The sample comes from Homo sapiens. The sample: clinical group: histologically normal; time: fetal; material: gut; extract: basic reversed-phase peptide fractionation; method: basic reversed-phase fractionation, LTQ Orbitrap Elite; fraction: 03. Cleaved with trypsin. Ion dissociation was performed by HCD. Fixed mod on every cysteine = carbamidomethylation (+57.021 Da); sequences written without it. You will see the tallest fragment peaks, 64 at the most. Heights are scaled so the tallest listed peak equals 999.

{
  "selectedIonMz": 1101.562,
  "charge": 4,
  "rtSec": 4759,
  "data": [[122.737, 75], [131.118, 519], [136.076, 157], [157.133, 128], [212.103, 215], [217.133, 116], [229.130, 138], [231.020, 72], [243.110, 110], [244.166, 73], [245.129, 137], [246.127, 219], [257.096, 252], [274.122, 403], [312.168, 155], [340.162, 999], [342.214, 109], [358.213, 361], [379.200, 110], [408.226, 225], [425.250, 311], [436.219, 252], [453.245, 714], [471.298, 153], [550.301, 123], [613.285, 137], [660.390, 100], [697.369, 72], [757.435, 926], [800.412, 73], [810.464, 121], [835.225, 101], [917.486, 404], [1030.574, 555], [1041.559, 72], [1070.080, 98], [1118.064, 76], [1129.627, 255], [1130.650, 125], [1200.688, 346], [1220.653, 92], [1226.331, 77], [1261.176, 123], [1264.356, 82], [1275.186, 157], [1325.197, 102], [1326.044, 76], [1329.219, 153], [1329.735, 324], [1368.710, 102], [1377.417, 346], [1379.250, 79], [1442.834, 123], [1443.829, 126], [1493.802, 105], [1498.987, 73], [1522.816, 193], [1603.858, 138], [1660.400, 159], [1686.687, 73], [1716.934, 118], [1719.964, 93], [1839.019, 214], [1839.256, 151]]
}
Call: LCPGGQLPFLLYGTEVHTDTNKIEEFLEAVLCPPRYPK at M+1
Probability correct: 60%
Fragment ions: y2 (244.166), y5 (660.390), y6 (757.435), y9 (1129.627), b2 (274.122), b6 (613.285), a2 (246.127), immonium Y (136.076)